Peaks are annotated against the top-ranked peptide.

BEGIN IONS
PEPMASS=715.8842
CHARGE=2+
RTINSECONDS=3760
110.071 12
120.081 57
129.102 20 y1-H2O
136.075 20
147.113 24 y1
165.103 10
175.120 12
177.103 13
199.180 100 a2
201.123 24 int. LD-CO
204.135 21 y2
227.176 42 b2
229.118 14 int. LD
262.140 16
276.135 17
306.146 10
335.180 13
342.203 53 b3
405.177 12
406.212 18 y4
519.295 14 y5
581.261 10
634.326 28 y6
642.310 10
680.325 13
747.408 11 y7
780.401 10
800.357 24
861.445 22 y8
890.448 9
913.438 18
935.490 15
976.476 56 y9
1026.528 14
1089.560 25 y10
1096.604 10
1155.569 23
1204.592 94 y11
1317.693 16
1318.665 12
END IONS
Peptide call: ILDIDNIDLAMGK
Confidence: 99%
Close rivals: none close
Chemical formula: C62H107N15O21S
Precursor mass error: +3.6 ppm
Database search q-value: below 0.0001
Residues the ladder does not order: A10-M11
Apparently also in the isolation window: FQELIFEDFSR, 2+, precursor 715.85. Ions: 175.120 y1, 276.135 b2, 405.177 b3, 800.357 y6, 913.438 y7, 1026.528 y8, 1155.569 y9

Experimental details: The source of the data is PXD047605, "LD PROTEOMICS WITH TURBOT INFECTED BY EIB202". Derived from Scophthalmus maximus. The proteins underwent trypsin digestion. Which instrument and fragmentation? Q Exactive HF and HCD.